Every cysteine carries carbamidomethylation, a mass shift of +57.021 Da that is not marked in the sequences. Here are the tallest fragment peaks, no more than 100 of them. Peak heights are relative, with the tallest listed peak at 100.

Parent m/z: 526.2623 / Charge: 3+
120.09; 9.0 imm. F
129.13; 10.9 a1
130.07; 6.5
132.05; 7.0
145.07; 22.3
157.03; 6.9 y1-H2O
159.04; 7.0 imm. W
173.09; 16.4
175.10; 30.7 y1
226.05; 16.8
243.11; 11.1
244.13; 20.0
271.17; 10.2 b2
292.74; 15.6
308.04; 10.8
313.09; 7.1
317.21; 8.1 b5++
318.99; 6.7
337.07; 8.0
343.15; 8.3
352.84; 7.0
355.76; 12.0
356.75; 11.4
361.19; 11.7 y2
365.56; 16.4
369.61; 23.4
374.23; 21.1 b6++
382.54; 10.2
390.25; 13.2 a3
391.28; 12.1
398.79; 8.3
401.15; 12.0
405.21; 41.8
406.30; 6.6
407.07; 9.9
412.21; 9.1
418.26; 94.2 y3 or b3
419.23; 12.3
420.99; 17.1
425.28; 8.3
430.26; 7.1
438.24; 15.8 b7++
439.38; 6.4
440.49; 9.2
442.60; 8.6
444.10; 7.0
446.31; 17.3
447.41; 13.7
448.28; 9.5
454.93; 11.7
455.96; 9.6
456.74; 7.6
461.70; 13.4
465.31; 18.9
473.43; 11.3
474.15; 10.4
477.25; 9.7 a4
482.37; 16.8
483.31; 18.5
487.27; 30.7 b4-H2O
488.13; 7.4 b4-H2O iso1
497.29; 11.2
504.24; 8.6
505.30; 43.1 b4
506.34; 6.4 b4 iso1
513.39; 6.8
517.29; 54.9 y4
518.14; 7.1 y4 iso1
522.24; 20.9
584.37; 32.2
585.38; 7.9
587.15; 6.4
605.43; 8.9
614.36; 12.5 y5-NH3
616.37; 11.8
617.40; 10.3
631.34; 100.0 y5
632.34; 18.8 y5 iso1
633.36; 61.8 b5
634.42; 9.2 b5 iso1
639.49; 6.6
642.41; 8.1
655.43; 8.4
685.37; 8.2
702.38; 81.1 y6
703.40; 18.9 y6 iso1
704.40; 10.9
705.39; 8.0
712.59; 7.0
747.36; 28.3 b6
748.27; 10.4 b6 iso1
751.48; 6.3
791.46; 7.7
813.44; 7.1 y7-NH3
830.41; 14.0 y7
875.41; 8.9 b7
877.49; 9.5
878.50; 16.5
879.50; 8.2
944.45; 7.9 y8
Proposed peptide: RNFSQNQANVGWR
Conf.: near certain
Modified residues: none | Monoisotopic mass: 1575.7655 Da | Error: -0.3 ppm | Backbone bonds with an ion: 9 of 12 | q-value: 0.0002 | Measured neutral mass: 1575.765 Da | Residues whose order the peaks leave open: R1-N2, F3-S4, V10-G11

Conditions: The study's record names Rhizobium sp. Leaf68 and Sphingomonas sp. Leaf257. Cleavage enzyme: trypsin. MS2 spectra: HCD, acquired on Orbitrap Fusion. Low-resolution MS/MS; allow 0.5 m/z on fragment masses.